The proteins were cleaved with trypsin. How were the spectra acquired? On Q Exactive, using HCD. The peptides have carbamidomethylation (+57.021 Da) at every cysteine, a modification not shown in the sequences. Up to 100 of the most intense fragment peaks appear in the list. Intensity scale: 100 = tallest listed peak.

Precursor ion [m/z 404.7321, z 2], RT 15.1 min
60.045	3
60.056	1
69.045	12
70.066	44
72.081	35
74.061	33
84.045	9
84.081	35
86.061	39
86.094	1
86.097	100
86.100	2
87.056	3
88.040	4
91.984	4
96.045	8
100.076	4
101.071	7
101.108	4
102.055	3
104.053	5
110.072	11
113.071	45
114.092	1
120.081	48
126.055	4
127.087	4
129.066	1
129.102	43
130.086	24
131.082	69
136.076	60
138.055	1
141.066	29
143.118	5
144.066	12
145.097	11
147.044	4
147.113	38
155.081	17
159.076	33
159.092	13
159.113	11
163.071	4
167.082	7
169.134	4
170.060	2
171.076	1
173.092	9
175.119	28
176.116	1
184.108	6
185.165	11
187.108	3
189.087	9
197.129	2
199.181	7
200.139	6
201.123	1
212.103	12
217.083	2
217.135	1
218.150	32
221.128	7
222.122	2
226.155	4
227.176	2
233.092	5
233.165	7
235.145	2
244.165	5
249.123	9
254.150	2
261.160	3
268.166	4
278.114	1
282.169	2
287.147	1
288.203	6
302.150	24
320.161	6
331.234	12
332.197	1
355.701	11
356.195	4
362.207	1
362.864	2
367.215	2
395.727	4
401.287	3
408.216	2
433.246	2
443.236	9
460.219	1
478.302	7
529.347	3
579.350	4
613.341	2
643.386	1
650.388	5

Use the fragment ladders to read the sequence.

The neutral mass calculated from the precursor m/z 404.7321 and charge 2+ is 807.450 Da.

The y series goes from the C-terminus, and its starting value is water plus a proton (19.018):
y1 147.113: +128.095 = K
y2 218.150: +71.037 = A
y3 331.234: +113.084 = L/I
y4 478.302: +147.068 = F
y5 579.350: +101.048 = T
y6 650.388: +71.038 = A
Remainder from the last y ion to MH+: 158.07 = tentatively A + S, or G + T, order unknown

Putting the steps together: [gap 158.07]ATFLAK. This is not a full sequence. L is written for L/I.

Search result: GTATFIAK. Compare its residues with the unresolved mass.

The gap of 158.07 is GT, calculated 158.069.
The whole peptide comes to 807.449 Da, against 807.450 measured.

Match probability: 99%
Ions assigned: 74.061 = imm T | 84.081 = imm K-17 | 86.097 = imm L/I | 101.108 = imm K | 120.081 = imm F | 129.102 = y1-18 | 130.086 = y1-17 | 131.082 = a2 | 141.066 = b2-18 | 147.113 = y1 | 159.076 = b2 | 200.139 = y2-18 | 201.123 = y2-17 | 212.103 = b3-18 | 218.150 = y2 | 302.150 = internal-ATF-18 | 320.161 = internal-ATF | 331.234 = y3 | 332.197 = internal-FIA | 362.207 = internal-TFI | 367.215 = y7-18^2+ | 395.727 = prec-18^2+ | 433.246 = internal-ATFI | 460.219 = b5-18 | 478.302 = y4 | 579.350 = y5 | 650.388 = y6